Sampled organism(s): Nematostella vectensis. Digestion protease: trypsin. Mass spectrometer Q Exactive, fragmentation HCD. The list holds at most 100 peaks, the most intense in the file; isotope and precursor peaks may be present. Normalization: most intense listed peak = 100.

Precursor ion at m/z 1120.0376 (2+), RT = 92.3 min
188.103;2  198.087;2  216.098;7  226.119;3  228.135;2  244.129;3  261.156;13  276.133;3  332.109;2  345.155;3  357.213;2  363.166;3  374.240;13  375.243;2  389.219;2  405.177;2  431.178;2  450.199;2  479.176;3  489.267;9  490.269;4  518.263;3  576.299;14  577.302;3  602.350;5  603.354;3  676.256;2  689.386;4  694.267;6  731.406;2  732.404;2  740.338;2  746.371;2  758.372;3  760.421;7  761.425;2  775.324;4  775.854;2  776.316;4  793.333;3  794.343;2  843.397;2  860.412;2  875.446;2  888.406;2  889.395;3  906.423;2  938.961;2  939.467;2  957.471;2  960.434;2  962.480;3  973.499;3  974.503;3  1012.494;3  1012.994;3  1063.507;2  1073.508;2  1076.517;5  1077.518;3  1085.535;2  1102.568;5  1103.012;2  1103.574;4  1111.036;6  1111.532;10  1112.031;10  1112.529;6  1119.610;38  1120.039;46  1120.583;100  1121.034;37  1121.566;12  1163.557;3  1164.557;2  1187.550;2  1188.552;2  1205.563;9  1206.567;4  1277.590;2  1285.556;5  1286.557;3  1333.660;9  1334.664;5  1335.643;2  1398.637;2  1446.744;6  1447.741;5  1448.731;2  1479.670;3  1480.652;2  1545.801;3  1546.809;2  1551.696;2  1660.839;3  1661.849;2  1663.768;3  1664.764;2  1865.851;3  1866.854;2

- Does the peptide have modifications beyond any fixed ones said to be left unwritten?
  No, none.

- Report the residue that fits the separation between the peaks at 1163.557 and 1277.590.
  A residue mass of 114.043, that of asparagine (N), matches the observed gap of 114.033.

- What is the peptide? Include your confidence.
  NTFSEDVLKENSDAISDLNK
Reliability: almost certain, 99%

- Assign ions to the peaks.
  y2 (261.156), y3 (374.240), y4 (489.267), y5 (576.299), y6 (689.386), y7 (760.421), y8 (875.446), y9 (962.480), y10 (1076.517), y11 (1205.563), y12 (1333.660), y13 (1446.744), y14 (1545.801), y15 (1660.839), y17 2+ (938.961), y18 2+ (1012.494), b2 (216.098), b3 (363.166), b4 (450.199), b6 (694.267), b7 (793.333), b8 (906.423), b10 (1163.557), b11 (1277.590), b13 (1479.670), b13 2+ (740.338), b14 2+ (775.854), b15 (1663.768), b17 (1865.851), y2-NH3 (244.129), y3-NH3 (357.213), y11-H2O (1187.550), b2-H2O (198.087), b3-H2O (345.155), b6-H2O (676.256), b7-H2O (775.324), b7-NH3 (776.316), b8-H2O (888.406), b8-NH3 (889.395), a2 (188.103), parent-H2O 2+ (1111.036), parent-NH3 2+ (1111.532), parent 2+ (1120.039), int. LN (228.135), int. SED (332.109), int. SEDV (431.178), int. FSED (479.176), y3 isotope (375.243), y4 isotope (490.269), y5 isotope (577.302), y7 isotope (761.425), b7 isotope (794.343), y17 2+ isotope (939.467), y18 2+ isotope (1012.994), y10 isotope (1077.518), parent-NH3 2+ isotope (1112.031), parent-NH3 2+ 2nd isotope (1112.529), b10 isotope (1164.557), y11-H2O isotope (1188.552), y11 isotope (1206.567), y12 isotope (1334.664), y13 isotope (1447.741), y14 isotope (1546.809), y15 isotope (1661.849), b15 isotope (1664.764), b17 isotope (1866.854)

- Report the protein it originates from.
  BRO1 domain-containing protein (NEMVEDRAFT_v1g181204, A7RRP2), residues 27 to 46.